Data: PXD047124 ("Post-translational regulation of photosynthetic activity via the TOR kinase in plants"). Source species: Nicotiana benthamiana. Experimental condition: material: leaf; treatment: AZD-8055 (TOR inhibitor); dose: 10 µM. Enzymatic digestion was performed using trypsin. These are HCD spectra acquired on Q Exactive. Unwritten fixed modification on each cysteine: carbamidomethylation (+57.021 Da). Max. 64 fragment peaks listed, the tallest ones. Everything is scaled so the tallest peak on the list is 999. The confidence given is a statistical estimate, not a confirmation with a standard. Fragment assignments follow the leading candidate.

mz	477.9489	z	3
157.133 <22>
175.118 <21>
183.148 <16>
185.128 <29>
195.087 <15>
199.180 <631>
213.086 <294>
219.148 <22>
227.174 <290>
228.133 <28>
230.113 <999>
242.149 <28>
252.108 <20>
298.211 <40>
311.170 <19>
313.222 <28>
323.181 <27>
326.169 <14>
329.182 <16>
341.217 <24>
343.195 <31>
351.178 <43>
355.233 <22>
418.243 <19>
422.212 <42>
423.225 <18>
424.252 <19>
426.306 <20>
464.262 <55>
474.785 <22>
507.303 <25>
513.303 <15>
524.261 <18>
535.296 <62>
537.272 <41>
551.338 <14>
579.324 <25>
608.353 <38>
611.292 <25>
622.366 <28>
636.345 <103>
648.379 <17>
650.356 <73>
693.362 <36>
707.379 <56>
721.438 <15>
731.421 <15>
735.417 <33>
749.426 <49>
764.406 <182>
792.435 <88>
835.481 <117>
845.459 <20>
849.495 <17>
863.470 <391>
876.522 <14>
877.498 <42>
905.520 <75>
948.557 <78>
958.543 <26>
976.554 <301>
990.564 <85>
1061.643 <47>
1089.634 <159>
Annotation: y2 230.113 | a2 199.180 | y2-NH3 213.086 | b2 227.174 | y8 764.406 | b12 1089.634 | b11 990.564 | a12 1061.643 | HGGV internal 351.178 | b3 298.211 | y7 693.362 | y3 343.195 | LA internal 185.128 | AGV internal 228.133 | LAG internal 242.149 | LAGV internal 341.217 | LA-CO internal 157.133 | b4 355.233 | HGG internal 252.108 | y4-H2O 424.252 | AGVT internal 329.182 | HG internal 195.087 | b9 876.522 | y3-NH3 326.169
Peptide: LLAGVTIAHGGVLPN
How sure: secure
Alternatives: n/a
Modified residues: none
Calculated mass: 1430.8245 Da
Precursor error: +0.2 ppm
Matched intensity: 59%
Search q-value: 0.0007
Precursor neutral mass: 1430.825 Da
Termini: one end was not made by the enzyme